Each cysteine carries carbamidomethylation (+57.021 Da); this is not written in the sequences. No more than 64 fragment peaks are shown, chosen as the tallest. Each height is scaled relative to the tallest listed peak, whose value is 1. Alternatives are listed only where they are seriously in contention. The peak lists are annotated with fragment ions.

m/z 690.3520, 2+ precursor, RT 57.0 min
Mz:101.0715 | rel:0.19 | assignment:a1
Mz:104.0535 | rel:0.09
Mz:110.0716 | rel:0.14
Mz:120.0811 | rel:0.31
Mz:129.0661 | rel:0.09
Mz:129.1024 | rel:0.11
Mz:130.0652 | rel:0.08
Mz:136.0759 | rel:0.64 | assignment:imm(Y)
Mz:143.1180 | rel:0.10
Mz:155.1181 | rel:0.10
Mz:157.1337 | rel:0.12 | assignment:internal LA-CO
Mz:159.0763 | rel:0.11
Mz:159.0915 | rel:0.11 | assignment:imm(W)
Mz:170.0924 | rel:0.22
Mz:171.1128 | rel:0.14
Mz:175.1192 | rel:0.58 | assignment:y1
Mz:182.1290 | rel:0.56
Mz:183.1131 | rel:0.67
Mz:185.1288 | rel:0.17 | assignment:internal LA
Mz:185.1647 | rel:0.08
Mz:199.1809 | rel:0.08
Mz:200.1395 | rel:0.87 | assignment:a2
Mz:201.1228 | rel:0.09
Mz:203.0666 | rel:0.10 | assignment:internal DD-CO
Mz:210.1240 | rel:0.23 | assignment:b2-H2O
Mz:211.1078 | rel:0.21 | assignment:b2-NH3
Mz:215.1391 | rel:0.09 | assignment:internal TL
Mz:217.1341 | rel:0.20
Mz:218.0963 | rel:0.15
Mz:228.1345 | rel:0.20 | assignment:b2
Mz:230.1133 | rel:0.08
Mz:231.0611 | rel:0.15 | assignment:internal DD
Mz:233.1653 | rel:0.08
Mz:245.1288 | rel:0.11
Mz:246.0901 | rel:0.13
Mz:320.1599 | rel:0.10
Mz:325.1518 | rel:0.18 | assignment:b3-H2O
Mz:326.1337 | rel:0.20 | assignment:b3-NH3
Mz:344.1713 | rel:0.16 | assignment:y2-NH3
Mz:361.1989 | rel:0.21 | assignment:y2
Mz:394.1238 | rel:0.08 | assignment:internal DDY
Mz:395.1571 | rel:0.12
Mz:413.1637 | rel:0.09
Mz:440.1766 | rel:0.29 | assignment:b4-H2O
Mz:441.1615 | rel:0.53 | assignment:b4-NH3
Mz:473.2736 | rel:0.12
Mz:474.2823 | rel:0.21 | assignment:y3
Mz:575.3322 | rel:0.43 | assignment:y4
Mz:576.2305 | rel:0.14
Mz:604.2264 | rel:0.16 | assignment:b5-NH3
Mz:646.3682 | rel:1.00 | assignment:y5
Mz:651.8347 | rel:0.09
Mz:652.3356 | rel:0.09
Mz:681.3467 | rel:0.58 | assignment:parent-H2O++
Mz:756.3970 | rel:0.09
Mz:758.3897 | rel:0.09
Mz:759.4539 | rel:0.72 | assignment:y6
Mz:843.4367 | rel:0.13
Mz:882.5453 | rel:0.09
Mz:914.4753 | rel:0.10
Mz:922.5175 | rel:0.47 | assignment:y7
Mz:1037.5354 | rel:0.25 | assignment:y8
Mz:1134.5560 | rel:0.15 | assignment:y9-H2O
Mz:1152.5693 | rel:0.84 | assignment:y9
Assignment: QVDDYLATLWR, probability 0.99
PTMs: none
Elemental formula: C63H94N16O19
Precursor mass error: +1.0 ppm
Protein match: Uncharacterized protein (FRAAL2859, Q0RLV1)
Species: Frankia alni
Precursor neutral mass: 1378.689 Da

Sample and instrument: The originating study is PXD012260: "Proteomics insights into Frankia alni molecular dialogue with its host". The specimen is from Frankia alni ACN14a. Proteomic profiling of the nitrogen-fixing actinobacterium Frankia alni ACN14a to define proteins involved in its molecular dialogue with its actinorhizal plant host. Experimental condition: strain: ACN14a. Proteins were proteolysed with trypsin. Analysis was carried out on Q Exactive.